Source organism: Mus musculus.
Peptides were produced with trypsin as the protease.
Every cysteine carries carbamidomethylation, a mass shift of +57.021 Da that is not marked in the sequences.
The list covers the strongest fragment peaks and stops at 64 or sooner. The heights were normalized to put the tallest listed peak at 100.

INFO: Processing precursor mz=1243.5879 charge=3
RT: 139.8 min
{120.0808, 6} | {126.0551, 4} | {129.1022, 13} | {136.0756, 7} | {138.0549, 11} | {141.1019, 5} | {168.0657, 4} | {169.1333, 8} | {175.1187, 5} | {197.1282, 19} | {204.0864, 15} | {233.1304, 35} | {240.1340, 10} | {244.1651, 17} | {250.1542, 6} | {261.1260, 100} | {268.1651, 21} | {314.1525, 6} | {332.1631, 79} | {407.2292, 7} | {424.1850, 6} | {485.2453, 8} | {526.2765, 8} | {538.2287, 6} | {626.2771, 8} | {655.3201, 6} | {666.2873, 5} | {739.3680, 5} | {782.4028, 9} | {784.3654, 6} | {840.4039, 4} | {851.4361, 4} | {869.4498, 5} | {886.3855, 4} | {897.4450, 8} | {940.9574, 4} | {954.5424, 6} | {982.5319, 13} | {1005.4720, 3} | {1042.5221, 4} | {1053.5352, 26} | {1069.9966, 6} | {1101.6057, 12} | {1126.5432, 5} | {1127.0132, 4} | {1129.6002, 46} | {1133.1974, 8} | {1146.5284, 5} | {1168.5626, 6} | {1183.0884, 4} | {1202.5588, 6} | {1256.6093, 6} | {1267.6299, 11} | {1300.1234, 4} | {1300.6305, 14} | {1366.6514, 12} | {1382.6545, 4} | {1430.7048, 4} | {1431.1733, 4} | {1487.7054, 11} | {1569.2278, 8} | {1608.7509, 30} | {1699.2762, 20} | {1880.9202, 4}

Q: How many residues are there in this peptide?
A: 32 residues long.

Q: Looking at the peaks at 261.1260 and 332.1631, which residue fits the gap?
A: The residue matching the gap of 71.0371 is alanine (A), residue mass 71.0371.

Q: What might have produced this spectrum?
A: M[Oxidation]LAPYYNQGYFLIEEGSKPEDVDGVLEEFGFR
Chance of being right: 99%
Competing matches: -

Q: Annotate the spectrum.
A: 120.0808 -> Imm-F, 136.0756 -> Imm-Y, 175.1187 -> y(1), 197.1282 -> b(2)-CH4SO, 233.1304 -> a(2), 261.1260 -> b(2), 268.1651 -> b(3)-CH4SO, 314.1525 -> b(3)-H2O, 332.1631 -> b(3), 424.1850 -> int. PYY, 526.2765 -> y(4), 538.2287 -> int. PYYN, 655.3201 -> y(5), 666.2873 -> int. PYYNQ, 784.3654 -> y(6), 897.4450 -> y(7), 940.9574 -> y(17)++, 1005.4720 -> y(18)++, 1053.5352 -> y(9), 1069.9966 -> y(19)++, 1126.5432 -> y(20)++, 1133.1974 -> y(29)+++, 1168.5626 -> y(10), 1183.0884 -> y(21)++, 1256.6093 -> y(22)++, 1267.6299 -> y(11), 1366.6514 -> y(24)++, 1382.6545 -> y(12), 1487.7054 -> y(26)++, 1569.2278 -> y(27)++, 1608.7509 -> y(14), 1880.9202 -> y(17)